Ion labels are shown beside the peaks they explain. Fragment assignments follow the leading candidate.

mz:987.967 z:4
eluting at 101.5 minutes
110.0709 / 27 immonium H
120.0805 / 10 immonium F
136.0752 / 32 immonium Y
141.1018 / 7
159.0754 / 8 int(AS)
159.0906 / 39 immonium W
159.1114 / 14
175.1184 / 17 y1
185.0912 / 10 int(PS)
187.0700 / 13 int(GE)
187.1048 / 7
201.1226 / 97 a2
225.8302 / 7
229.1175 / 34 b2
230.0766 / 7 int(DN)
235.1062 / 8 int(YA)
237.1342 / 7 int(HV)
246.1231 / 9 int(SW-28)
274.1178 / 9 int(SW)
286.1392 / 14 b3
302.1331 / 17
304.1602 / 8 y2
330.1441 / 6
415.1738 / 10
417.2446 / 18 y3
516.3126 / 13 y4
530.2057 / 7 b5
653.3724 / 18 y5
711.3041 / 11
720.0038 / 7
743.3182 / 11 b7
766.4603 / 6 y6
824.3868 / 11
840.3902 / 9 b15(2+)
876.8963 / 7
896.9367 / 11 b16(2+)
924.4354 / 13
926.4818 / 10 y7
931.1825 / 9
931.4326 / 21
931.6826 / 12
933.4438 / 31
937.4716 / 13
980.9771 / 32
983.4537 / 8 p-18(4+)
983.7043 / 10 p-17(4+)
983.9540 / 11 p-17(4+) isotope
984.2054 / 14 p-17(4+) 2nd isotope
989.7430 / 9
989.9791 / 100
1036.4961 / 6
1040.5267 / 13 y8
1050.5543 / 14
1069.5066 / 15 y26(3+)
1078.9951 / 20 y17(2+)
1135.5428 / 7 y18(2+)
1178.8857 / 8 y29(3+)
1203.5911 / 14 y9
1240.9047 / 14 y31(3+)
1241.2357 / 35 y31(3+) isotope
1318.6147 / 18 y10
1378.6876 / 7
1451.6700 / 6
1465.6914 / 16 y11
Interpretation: DLGEDNVTEQTNHIIIPSYASWFDYNC[+57.0215]IHVIER
P(correct): 0.99
Could also be: none in contention
Chemical formula: C175H258N46O57S
Theoretical neutral mass: 3947.8425 Da
Cleavages seen: 18 of 32
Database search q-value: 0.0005
From protein: SWI/SNF complex subunit SMARCC1 (SMARCC1, Q92922)
Location: 436-468
Neutral mass: 3947.839 Da
Termini: one end was not made by the enzyme
Residues whose order the peaks leave open: D1-L2, N6-V7, T8-I15, P17-W22

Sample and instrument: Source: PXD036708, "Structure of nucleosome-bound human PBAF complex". The material is from Homo sapiens. Conditions of this sample: strain: Expi293F; material: purified recombinant PBAF complex bound to acetylated nucleosome; treatment: DSS cross-linking with ADP-BeF3. The digestion used trypsin. MS2 spectra: HCD, acquired on Q Exactive.